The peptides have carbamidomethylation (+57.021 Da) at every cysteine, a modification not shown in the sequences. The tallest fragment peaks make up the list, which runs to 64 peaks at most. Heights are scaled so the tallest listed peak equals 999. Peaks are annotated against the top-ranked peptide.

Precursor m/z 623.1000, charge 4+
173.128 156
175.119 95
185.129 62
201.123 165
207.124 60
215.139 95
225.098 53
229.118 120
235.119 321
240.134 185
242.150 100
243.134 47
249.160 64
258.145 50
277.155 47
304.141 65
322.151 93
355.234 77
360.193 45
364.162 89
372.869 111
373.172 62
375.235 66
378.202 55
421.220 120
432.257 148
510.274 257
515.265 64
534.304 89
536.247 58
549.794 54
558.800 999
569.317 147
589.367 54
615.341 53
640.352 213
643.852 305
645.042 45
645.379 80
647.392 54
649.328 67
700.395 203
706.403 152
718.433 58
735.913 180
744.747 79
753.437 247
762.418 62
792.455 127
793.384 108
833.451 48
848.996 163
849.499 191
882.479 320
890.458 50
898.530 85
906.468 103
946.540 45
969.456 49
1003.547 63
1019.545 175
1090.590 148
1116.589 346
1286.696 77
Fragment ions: y1 at 175.12; y3 at 375.24; y4 at 432.26; y5 at 569.32; y6 at 640.35; y7 at 753.44; y8 at 882.48; y10 at 1116.59; y10^2 at 558.80; y10^3 at 372.87; y11^2 at 615.34; y12 at 1286.70; y12^2 at 643.85; y13^2 at 700.40; y15^2 at 792.46; y16^2 at 849.00; y17^2 at 898.53; y18^3 at 645.04; y20^3 at 706.40; y21^3 at 744.75; b3 at 258.15; b4 at 373.17; b8 at 793.38; b9 at 906.47; b10 at 1019.55; b11 at 1090.59; b15^2 at 735.91; y10-H2O^2 at 549.79; b3-H2O at 240.13; SL-CO internal at 173.13; LA internal at 185.13; SL internal at 201.12; PH-CO internal at 207.12; EI-CO internal at 215.14; SH internal at 225.10; LD internal at 229.12; PH internal at 235.12; AIG internal at 242.15; EI internal at 243.13; PSH-H2O internal at 304.14; PSH internal at 322.15; LAIG internal at 355.23; PHE internal at 364.16; PSHV internal at 421.22; PSHVL internal at 534.30; PSHVLL internal at 647.39; y18^3+i at 645.38; y16^2+i at 849.50
Best candidate: GSLDPSHVLLAIGLPHEIAHGSLR, high, 99%
Mods: none
Molecular formula: C111H181N33O32
Precursor mass error: +6.4 ppm
Matched intensity: 87%
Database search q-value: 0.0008
Neutral mass: 2488.371 Da
Peptide ends: one end was not made by the enzyme

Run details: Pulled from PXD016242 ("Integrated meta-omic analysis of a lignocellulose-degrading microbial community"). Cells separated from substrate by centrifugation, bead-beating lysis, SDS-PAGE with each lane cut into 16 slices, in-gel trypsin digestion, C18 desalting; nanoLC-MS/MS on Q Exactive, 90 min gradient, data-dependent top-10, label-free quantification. Conditions of this sample: organism: SEM1b microbial consortium (Ruminiclostridium thermocellum, Coprothermobacter proteolyticus, Methanothermobacter thermautotrophicus and others); material: cells from culture; medium: spruce cellulose medium; time: 38 h. Digestion was done with trypsin. Fragment spectra were generated by HCD and measured on Q Exactive.